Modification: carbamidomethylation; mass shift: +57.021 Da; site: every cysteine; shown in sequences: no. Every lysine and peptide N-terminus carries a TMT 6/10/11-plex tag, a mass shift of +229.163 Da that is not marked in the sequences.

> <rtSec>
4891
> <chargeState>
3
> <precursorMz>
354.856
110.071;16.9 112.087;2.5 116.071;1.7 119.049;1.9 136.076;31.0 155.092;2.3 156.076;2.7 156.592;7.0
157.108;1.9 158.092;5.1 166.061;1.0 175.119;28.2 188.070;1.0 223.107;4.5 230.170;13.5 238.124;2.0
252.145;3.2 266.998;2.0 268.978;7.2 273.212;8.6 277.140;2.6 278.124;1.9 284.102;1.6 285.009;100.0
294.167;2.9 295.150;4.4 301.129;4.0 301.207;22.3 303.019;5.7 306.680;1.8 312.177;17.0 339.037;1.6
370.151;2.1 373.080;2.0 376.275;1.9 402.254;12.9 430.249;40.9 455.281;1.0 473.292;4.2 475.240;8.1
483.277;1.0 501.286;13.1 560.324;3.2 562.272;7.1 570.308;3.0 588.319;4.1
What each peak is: y1 +R 175.119, y2 +H 312.177, y2^2 156.592, y3 +Y 475.240, y3^2 238.124, y4 +S 562.272, b1 +A 301.207, b2 +E 430.249, b3 +A 501.286, b4 +S 588.319, y1-H2O 157.108, y1-NH3 158.092, y2-H2O 294.167, y2-NH3 295.150, b3-H2O 483.277, b4-H2O 570.308, a1 273.212, a2 402.254, a3 473.292, a4 560.324, int(YH) 301.129, imm H 110.071, imm R-NH3 112.087, imm Y 136.076, intact tag 230.170
Candidates:
- AEASYHR 0.99
Elemental formula: C43[13C]4H72N13[15N]O14; Bonds covered: 6 of 6; From protein: Intraflagellar transport protein 81 (IFT81, Q68RJ5); Residues: 234-240; Measured neutral mass: 1061.546 Da; Residues the ladder does not order: none

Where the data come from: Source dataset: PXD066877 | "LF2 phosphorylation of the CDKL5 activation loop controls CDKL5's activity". The biological source of the sample is Chlamydomonas reinhardtii. Sample conditions: method: TMT 6-plex, Q Exactive Plus. Peptides were produced with trypsin as the protease. Fragmentation | HCD.